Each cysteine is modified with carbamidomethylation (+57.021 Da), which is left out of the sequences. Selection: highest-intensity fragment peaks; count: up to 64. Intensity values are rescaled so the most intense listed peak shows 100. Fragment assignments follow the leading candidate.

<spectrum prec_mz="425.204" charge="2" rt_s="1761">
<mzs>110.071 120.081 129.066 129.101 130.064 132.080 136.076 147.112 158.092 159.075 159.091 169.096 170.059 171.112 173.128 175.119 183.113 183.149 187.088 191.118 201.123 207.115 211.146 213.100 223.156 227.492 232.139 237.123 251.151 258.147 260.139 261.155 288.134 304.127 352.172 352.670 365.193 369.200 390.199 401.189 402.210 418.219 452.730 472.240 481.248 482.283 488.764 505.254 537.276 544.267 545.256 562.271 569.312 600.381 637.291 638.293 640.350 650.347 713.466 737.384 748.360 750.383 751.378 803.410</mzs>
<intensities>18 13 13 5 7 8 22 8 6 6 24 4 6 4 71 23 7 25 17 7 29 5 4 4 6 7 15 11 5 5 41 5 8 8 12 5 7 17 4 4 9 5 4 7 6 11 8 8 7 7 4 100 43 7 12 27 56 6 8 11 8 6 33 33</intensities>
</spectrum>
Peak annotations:
ion	m/z
y(1)	175.12
y(2)	232.14
y(3)	418.22
y(4)	505.25
y(5)	562.27
b(2)	288.13
y(1)-17	158.09
y(3)-17	401.19
y(5)-18	544.27
a(2)	260.14
W immonium	159.09
Best candidate: TWGSWGR
Chance of being right: 99%
Calculated mass: 848.3929 Da
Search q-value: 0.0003
Source protein: Keratin, type II cytoskeletal 78 (KRT78, A6QNX5)
Precursor neutral mass: 848.393 Da
Residues whose order the peaks leave open: T1-W2
Probably mixed in: LSLGTYASLHGR (3+, m/z 425.57): b(2) 201.12, y(3) 369.20, y(4) 482.28, y(5) 569.31, y(6) 640.35, y(7) 803.41

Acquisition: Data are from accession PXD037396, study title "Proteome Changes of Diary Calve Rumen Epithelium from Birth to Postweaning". The material is from Bos taurus. Experimental condition: strain: Holstein; material: rumen epithelium. Peptides were produced with trypsin as the protease. Data were collected with HCD fragmentation on Q Exactive HF.